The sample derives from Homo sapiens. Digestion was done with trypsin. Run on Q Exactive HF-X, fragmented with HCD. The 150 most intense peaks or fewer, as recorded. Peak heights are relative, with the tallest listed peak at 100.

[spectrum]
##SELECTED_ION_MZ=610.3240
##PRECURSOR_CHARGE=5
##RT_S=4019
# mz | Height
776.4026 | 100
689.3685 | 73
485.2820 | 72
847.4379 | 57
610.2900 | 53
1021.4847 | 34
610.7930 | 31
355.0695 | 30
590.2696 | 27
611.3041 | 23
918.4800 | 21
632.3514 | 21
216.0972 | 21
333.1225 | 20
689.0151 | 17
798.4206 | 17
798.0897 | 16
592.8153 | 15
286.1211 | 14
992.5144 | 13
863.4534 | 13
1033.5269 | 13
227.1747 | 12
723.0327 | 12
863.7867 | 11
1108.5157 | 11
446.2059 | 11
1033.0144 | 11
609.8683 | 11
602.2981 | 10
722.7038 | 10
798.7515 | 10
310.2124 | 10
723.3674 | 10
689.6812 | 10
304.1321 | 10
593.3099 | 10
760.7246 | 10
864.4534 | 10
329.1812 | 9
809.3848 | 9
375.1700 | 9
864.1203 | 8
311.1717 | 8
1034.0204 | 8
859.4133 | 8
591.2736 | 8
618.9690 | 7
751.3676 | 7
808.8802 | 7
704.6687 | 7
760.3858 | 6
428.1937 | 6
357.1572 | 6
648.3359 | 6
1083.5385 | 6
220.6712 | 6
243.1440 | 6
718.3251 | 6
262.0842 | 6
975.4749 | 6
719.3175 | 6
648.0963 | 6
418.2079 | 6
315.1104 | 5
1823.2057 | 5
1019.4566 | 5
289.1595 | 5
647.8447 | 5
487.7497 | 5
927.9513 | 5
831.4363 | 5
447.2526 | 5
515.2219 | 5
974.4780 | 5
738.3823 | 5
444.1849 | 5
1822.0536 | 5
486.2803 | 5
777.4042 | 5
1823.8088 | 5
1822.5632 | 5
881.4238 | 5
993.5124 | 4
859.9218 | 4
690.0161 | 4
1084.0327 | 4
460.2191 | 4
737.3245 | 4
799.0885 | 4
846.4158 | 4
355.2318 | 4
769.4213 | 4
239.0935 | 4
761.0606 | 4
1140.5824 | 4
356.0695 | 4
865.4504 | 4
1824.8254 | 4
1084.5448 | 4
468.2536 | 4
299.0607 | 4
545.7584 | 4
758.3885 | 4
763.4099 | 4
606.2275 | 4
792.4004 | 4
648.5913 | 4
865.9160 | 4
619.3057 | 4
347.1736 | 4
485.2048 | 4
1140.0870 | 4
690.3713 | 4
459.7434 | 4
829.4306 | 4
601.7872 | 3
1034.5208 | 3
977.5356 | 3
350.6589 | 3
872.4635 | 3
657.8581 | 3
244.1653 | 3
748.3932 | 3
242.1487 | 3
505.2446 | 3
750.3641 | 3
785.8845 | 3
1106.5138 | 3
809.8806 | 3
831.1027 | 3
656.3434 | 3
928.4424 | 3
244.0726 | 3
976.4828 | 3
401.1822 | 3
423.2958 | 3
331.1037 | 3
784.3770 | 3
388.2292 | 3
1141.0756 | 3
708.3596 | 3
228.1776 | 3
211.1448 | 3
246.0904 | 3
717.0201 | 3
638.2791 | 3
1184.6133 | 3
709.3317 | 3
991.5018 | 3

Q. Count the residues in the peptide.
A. Length: 26 residues.

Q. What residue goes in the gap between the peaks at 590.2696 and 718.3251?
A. For a gap of 128.0555, the match is glutamine (Q), with residue mass 128.0586.

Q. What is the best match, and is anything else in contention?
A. ISQMPVILTPLHFDRDPLQKQPSCQR (high, 99%)

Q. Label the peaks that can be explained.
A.
310.2124	int(PVI)
311.1717	b3-H2O
329.1812	b3
350.6589	y6-H2O++
357.1572	int(QMP)
423.2958	int(PVIL)
460.2191	b4
487.7497	y8++
590.2696	y5
591.2736	y5 isotope
592.8153	y10++
618.9690	y15+++
619.3057	y15+++ isotope
656.3434	b6
689.0151	y17+++
718.3251	y6
722.7038	y18+++
723.0327	y18+++ isotope
723.3674	y18+++ 2nd isotope
760.3858	y19+++
760.7246	y19+++ isotope
761.0606	y19+++ 2nd isotope
769.4213	b7
785.8845	y13++
798.0897	y20+++
798.4206	y20+++ isotope
798.7515	y20+++ 2nd isotope
799.0885	y20+++ 3rd isotope
831.1027	y21+++
831.4363	y21+++ isotope
846.4158	y7
859.4133	y14++
859.9218	y14++ isotope
863.4534	y22+++
863.7867	y22+++ isotope
864.1203	y22+++ 2nd isotope
864.4534	y22+++ 3rd isotope
927.9513	y15++
974.4780	y8
975.4749	y16-H2O++
1033.0144	y17++
1083.5385	y18++
1084.0327	y18++ isotope
1140.0870	y19++
1140.5824	y19++ isotope
1141.0756	y19++ 2nd isotope
1184.6133	y10

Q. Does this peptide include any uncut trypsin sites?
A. The count is 2, after R15 and K20.